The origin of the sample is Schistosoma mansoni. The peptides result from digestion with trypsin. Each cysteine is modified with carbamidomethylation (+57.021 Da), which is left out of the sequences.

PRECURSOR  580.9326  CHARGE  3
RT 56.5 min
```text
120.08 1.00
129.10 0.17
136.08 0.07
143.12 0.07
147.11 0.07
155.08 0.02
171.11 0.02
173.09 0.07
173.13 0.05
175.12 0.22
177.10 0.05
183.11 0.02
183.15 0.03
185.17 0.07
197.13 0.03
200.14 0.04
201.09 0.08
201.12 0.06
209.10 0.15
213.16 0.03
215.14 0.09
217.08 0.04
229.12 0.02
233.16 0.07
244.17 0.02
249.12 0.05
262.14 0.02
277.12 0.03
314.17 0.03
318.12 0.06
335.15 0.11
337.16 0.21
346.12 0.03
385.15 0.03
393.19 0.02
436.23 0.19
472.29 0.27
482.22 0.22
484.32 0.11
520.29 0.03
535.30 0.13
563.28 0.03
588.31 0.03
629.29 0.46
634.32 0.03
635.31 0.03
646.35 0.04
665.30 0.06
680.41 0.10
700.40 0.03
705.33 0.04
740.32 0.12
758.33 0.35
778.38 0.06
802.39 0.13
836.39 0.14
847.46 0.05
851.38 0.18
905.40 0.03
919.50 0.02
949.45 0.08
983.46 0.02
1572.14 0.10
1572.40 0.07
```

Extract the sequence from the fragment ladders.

The neutral mass calculated from the precursor m/z 580.9326 and charge 3+ is 1739.776 Da.

In the y series, reading runs from the C-terminus and begins at water plus a proton (19.018):
y1 175.12: +156.10 = R
y2 335.15: +160.03 = C(+57.02)
y3 482.22: +147.07 = F
y4 629.29: +147.07 = F
y5 758.33: +129.04 = E
y6 905.40: +147.07 = F
Intact peptide (MH+) less the final y ion: 835.38 = a stretch that the mass alone does not identify

b ions, from the N-terminus, starting at a proton (1.007):
b2 209.10: +208.09 = a gap that fits A + H (order open)
b3 337.16: +128.06 = Q
b4 436.23: +99.07 = V
b5 535.30: +99.07 = V
b? 836.39: +301.09 = a gap that fits D + W (order open)
b? 983.46: +147.07 = F

Result: (208.09 Da)QVV(301.09 Da)FEFFCR, incomplete where a mass is shown.

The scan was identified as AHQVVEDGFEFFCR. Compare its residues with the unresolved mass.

208.09 Da is AH, whose residues add up to 208.096.
301.09 Da is EDG, whose residues add up to 301.091.
The peptide's calculated mass is 1739.773 Da.

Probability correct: 99%
Peak assignments: Imm-F at 120.08, y1 at 175.12, int. VE-CO at 201.12, b2 at 209.10, int. VE at 229.12, int. FE-CO at 249.12, int. FE at 277.12, y2-NH3 at 318.12, y2 at 335.15, b3 at 337.16, b4 at 436.23, y3 at 482.22, b5 at 535.30, y4 at 629.29, y5-H2O at 740.32, y5 at 758.33, b8 at 836.39, y6 at 905.40, b9 at 983.46